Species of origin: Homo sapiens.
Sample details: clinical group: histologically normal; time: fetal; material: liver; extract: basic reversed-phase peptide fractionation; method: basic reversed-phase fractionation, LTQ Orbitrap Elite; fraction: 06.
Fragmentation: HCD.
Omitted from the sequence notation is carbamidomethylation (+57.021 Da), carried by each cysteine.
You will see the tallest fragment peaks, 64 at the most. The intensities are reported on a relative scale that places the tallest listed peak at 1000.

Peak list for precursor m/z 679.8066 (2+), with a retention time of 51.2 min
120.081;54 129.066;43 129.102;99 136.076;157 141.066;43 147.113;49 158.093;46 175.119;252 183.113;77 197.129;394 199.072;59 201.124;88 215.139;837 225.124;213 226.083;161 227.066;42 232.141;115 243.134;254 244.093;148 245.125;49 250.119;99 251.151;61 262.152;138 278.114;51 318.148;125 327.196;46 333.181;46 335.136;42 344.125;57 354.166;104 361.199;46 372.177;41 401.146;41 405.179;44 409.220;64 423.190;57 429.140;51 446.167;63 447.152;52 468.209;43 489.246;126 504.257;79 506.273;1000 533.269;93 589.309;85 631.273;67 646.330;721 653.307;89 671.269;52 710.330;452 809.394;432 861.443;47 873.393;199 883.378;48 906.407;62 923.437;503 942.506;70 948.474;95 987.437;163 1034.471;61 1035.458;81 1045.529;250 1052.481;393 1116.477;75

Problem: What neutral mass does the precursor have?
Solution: A neutral mass of 1357.599 Da follows from (m/z − 1.00728) × 2.

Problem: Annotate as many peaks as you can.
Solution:
| m/z | ion |
|---|---|
| 175.119 | y1 +R |
| 262.152 | y2 +S |
| 409.220 | y3 +F |
| 506.273 | y4 +P |
| 653.307 | y5 +M(ox) |
| 710.330 | y6 +G |
| 873.393 | y7 +Y |
| 987.437 | y8 +N |
| 1116.477 | y9 +E |
| 243.134 | b2 +EL |
| 372.177 | b3 +E |
| 158.093 | y1-NH3 |
| 245.125 | y2-NH3 |
| 489.246 | y4-NH3 |
| 589.309 | y5-CH4SO |
| 646.330 | y6-CH4SO |
| 809.394 | y7-CH4SO |
| 923.437 | y8-CH4SO |
| 1052.481 | y9-CH4SO |
| 225.124 | b2-H2O |
| 354.166 | b3-H2O |
| 468.209 | b4-H2O |
| 631.273 | b5-H2O |
| 215.139 | a2 |
| 226.083 | int. EN-H2O |
| 244.093 | int. EN |
| 250.119 | int. NY-CO |
| 278.114 | int. NY |
| 335.136 | int. NYG |
| 120.081 | immonium F |
| 136.076 | immonium Y |

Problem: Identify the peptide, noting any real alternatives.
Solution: ELENYGM(ox)PFSR, probability 99%